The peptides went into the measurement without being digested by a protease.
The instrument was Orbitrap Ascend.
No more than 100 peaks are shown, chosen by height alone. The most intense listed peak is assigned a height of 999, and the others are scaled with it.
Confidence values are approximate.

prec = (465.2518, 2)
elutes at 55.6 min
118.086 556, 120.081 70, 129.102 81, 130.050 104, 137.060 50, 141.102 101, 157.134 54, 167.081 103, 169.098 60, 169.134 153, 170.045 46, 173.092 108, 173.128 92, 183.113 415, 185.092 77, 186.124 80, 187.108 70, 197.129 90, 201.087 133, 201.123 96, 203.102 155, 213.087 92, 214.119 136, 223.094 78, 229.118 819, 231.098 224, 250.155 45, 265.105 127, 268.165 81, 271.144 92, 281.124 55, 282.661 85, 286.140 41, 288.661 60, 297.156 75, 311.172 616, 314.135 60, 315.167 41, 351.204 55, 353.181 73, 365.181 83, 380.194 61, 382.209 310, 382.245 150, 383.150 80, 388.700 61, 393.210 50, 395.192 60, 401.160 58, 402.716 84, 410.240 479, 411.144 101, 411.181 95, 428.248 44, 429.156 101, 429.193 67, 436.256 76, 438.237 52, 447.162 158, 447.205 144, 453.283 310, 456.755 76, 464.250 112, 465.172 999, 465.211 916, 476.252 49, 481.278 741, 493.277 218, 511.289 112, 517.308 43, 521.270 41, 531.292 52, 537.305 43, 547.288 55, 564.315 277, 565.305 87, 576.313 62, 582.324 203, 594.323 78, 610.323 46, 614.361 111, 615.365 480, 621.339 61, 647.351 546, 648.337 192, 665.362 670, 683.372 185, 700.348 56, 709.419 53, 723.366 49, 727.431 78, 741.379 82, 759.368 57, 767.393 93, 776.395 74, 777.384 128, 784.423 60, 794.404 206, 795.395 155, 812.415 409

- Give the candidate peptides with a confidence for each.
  {"APVNVTTEV": "98%"}

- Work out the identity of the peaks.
  118.086 y1, 169.098 b2, 268.165 b3, 382.209 b4, 481.278 b5, 582.324 b6, 683.372 b7, 812.415 b8, 229.118 y2-H2O, 250.155 b3-H2O, 365.181 b4-NH3, 564.315 b6-H2O, 665.362 b7-H2O, 794.404 b8-H2O, 795.395 b8-NH3, 141.102 a2, 453.283 a5, 784.423 a8, 297.156 internal NVT-H2O, 311.172 internal PVN, 315.167 internal NVT, 410.240 internal PVNV, 511.289 internal PVNVT

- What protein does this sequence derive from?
  Elongation factor 1-alpha 1 (EEF1A1, P68104), residues 281 to 289; it is shared, with other genes numbering 1.

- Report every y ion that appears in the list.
  y1.

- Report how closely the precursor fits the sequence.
  A theoretical m/z of 465.2506 puts the error at +2.7 ppm.

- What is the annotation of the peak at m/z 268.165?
  The peak at m/z 268.165 is assigned to b3, which represents the first 3 residues (APV), charge 1+.